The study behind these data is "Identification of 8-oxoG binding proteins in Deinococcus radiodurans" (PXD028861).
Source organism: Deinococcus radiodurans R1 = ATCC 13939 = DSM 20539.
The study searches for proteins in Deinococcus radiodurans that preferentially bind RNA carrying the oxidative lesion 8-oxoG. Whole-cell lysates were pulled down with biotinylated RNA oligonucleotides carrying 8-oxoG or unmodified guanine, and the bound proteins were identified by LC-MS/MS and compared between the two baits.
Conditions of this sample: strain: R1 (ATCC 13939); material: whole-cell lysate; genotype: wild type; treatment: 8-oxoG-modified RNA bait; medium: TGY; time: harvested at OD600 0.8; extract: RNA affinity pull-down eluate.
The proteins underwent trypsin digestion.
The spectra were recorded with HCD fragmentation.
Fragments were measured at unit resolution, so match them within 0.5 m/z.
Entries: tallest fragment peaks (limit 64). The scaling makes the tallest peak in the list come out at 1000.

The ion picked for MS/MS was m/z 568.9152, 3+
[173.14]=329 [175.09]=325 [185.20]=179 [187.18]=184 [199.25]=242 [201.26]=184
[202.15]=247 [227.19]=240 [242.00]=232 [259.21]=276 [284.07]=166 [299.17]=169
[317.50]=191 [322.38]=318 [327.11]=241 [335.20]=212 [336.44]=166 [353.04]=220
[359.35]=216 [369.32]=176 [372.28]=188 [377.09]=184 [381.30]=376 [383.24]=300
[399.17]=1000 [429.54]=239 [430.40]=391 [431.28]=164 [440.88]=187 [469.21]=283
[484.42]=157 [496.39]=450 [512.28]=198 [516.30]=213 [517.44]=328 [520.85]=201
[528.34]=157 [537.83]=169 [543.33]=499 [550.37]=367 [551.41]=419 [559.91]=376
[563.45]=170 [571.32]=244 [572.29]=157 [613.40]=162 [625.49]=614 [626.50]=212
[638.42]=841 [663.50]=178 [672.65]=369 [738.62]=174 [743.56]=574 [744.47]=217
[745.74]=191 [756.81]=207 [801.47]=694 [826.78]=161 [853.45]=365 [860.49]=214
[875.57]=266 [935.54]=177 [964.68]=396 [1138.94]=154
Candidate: EDGDM[+15.9949]TC[+57.0215]HAELAALR
Posterior probability: 99%
Lower-ranked matches: n/a
Modifications: oxidation on M5 and carbamidomethylation on C7 | Elemental formula: C67H109N21O27S2 | Calculated mass: 1703.7243 Da | Precursor error: -0.3 ppm | Backbone bonds with an ion: 9 of 14 | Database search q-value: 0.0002 | Protein: tRNA(Ile)-lysidine synthase (tilS, Q9RV23) | Location: 447-461 | Order taken from the database: E1-M5, A13-L14
Ion assignments:
175.09	y1+
227.19	b2-H2O+
359.35	y3+
372.28	y7++
381.30	y10+++
399.17	b4-H2O+
430.40	y4+
440.88	y8++
517.44	b9++
520.85	y9++
543.33	y5+
571.32	y10++
638.42	b11++
672.65	y6+
743.56	y7+
744.47	y7+ iso1